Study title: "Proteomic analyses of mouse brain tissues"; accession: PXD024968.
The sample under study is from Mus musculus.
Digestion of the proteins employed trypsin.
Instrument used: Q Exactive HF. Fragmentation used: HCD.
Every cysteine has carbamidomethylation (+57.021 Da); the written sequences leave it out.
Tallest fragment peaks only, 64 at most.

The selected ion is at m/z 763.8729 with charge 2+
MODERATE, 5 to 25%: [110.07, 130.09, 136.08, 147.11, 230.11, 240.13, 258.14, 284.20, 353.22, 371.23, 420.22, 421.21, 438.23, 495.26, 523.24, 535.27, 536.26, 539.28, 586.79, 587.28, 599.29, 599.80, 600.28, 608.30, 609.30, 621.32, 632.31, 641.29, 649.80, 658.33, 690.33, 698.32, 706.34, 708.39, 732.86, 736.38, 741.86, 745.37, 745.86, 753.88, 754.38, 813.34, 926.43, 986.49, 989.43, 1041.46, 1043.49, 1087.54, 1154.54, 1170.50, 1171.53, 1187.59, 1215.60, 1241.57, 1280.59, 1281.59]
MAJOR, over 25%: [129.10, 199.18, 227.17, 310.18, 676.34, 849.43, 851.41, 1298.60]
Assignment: LLGSIDIDHTQYK, carrying an aluminium ion in place of three protons (+23.958 Da) at an undetermined site
Reliability: strong, 90%
Runners-up: none in contention
Peak annotations: y1 = 147.11; y2 = 310.18; y3 = 438.23; y4 = 539.28; y5 = 676.34; b2 = 227.17; b3 = 284.20; b4 = 371.23; b7 = 736.38; b8 = 851.41; y1-H2O = 129.10; y1-NH3 = 130.09; y3-H2O = 420.22; y3-NH3 = 421.21; y5-H2O = 658.33; y12-H2O++ = 698.32; b4-H2O = 353.22; b10-H2O++ = 536.26; b11-H2O++ = 600.28; a2 = 199.18; a7 = 708.39; TQ internal = 230.11; LGS-H2O internal = 240.13; LGS internal = 258.14; imm H = 110.07; imm Y = 136.08